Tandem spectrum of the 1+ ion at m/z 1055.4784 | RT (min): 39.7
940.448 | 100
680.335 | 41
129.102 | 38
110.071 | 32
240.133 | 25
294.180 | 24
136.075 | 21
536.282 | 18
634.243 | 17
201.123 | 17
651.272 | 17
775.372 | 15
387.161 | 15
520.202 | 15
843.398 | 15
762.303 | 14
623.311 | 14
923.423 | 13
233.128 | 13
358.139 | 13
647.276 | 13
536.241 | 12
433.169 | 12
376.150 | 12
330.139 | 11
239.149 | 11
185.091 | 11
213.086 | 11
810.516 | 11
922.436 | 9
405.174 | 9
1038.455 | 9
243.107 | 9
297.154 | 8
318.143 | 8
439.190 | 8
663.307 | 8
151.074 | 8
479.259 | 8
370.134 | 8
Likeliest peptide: DPYGSGGQKF (prob. 99%)
Modifications: none | Molecular formula: C47H66N12O16 | Theoretical neutral mass: 1054.4720 Da | Mass error: -0.8 ppm | Matched intensity: 61% | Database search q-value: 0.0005 | Protein: Splicing factor, proline- and glutamine-rich (SFPQ, P23246) | Position in protein: 622-631 | Observed mass: 1054.471 Da
Fragment matches:
136.075 immonium Y
185.091 a(2)
213.086 b(2)
243.107 int(GGQ)
294.180 y(2)
318.143 int(PYG)
330.139 int(SGGQ)
376.150 b(3)
405.174 a(4)
433.169 b(4)
479.259 y(4)
520.202 b(5)
536.282 y(5)
623.311 y(6)
634.243 b(7)
663.307 y(7)-NH3
680.335 y(7)
762.303 b(8)
843.398 y(8)
922.436 y(9)-H2O
923.423 y(9)-NH3
940.448 y(9)
1038.455 prec-NH3

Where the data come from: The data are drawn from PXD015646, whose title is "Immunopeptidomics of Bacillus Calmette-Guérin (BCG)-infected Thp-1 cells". Sample conditions: organism: Homo sapiens infected with Mycobacterium bovis BCG; strain: THP-1; material: macrophage-like cells (PMA-differentiated); treatment: infection with BCG-GFP; extract: HLA class I-bound peptides (W6/32 immunoprecipitation); fraction: pooled even HPLC fractions. These peptides were analyzed without prior protease digestion. The experiment used Orbitrap Fusion Lumos as its mass spectrometer.